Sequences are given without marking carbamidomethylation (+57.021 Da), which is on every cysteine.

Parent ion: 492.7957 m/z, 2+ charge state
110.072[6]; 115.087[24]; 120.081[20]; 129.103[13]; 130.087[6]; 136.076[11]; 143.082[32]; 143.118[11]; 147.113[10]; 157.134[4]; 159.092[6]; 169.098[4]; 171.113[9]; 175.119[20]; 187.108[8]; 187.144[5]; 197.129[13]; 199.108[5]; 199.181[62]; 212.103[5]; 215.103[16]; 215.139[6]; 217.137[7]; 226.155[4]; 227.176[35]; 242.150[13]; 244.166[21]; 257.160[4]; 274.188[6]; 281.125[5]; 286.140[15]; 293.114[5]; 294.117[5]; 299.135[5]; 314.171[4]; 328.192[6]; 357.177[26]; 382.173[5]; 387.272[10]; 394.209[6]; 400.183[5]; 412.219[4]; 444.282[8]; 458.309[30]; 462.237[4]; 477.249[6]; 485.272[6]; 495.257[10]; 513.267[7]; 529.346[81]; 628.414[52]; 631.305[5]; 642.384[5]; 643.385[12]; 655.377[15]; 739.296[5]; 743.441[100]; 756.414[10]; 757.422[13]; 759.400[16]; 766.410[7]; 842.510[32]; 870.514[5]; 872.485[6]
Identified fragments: 175.119 -> y1; 274.188 -> y2; 387.272 -> y3; 458.309 -> y4; 529.346 -> y5; 628.414 -> y6; 743.441 -> y7; 842.510 -> y8; 143.082 -> b2; 242.150 -> b3; 357.177 -> b4; 257.160 -> y2-NH3; 115.087 -> a2; 143.118 -> internal AV-CO; 171.113 -> internal AV; 187.108 -> internal VD-CO; 215.103 -> internal VD; 286.140 -> internal AVD; 314.171 -> internal VDV
Leading candidate: AAVDVAALVR [99%]
Modified residues: none
Chemical formula: C43H77N13O13
Theoretical neutral mass: 983.5764 Da
Intensity explained: 54%
Bond coverage: 8 of 9
Protein match: PDZ domain-containing protein MAGIX (MAGIX, Q9H6Y5)
Position in protein: 44-53
Species: Homo sapiens
Observed mass: 983.577 Da
Order not shown by the fragments: none

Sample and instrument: Derived from Homo sapiens. Conditions of this sample: material: kidney tissue; method: LC-MS/MS, Q Exactive HF. For digestion, trypsin was used. MS/MS fragmentation: HCD.